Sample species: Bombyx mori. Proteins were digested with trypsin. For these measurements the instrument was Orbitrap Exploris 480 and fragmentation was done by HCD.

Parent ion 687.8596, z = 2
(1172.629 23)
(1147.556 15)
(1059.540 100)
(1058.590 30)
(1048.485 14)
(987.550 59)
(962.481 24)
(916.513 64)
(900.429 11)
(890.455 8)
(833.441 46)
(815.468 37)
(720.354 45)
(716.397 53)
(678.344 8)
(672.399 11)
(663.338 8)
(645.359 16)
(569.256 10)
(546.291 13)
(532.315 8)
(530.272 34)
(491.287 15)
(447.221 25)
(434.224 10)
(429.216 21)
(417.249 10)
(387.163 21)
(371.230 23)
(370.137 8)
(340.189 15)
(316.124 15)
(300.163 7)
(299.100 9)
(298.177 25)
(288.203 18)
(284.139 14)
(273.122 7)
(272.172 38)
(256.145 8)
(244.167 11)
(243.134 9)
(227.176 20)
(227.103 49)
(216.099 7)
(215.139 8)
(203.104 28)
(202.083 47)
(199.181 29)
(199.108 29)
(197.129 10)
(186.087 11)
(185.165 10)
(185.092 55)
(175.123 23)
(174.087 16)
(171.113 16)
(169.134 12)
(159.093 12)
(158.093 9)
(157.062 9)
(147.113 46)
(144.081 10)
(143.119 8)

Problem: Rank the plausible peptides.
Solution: TTLPELGGDASSVK, very high

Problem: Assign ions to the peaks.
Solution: 147.113 (y1), 185.092 (b2-H2O), 203.104 (b2), 298.177 (b3-H2O), 340.189 (LPE internal), 491.287 (y5), 530.272 (y11(2+)), 569.256 (PELGGD internal), 663.338 (y7), 720.354 (y8), 833.441 (y9), 962.481 (y10), 1059.540 (y11), 1172.629 (y12)
Likely co-fragmented peptide: NSNAATVAVEELR, 2+, precursor 687.36. Ions: 202.083 (b2), 288.203 (y2), 316.124 (b3), 387.163 (b4), 417.249 (y3), 546.291 (y4), 645.359 (y5), 716.397 (y6), 815.468 (y7), 916.513 (y8), 987.550 (y9), 1058.590 (y10)